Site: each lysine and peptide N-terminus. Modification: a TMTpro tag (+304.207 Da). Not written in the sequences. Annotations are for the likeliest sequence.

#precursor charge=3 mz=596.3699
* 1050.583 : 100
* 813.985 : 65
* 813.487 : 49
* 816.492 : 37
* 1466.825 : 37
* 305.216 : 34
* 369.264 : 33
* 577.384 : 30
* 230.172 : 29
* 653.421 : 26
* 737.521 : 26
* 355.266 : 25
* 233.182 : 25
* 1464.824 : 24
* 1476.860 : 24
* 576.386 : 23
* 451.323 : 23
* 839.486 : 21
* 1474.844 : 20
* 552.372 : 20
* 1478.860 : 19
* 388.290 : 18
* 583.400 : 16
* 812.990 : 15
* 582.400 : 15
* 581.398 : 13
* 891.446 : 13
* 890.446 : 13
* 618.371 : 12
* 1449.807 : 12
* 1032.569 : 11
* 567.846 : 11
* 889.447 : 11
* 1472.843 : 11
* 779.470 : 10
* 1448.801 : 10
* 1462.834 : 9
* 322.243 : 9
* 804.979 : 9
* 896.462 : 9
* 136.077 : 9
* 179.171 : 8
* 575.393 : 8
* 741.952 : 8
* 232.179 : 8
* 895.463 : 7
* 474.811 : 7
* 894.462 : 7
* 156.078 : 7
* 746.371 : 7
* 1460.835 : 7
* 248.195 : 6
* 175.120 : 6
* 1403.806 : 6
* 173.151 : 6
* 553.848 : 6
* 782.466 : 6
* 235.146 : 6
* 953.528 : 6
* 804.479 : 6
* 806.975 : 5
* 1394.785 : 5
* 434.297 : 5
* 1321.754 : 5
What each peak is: y7 at 1050.583, cleaved tag at 305.216, b1^2 at 369.264, y3 at 653.421, b1 at 737.521, y1 at 451.323, y5 at 839.486, y2 at 552.372, b6^2 at 618.371, y7-18 at 1032.569, b5^2 at 567.846, b3^2 at 474.811, y4 at 782.466, y6 at 953.528, y1-17 at 434.297
Putative peptide: KPNGETTK (0.99)
Modifications: only the fixed ones
Monoisotopic mass: 1786.0770 Da
Bond coverage: 7 of 7
Neutral mass: 1786.088 Da
Residues the ladder does not order: none

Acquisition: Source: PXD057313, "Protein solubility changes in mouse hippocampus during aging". The specimen is from Mus musculus. Hippocampal tissue fractions run on short gels, in-gel trypsin digestion, TMT18-plex labelling, pooled, basic pH RP fractionation, nano C18 90 min gradient LC-MS/MS on Orbitrap Exploris 480, data-dependent HCD. Sample conditions: run type: fraction series; material: hippocampus; fraction: 8. Enzymatic digestion was performed using trypsin. Fragmentation by HCD; spectra measured on Orbitrap Exploris 480.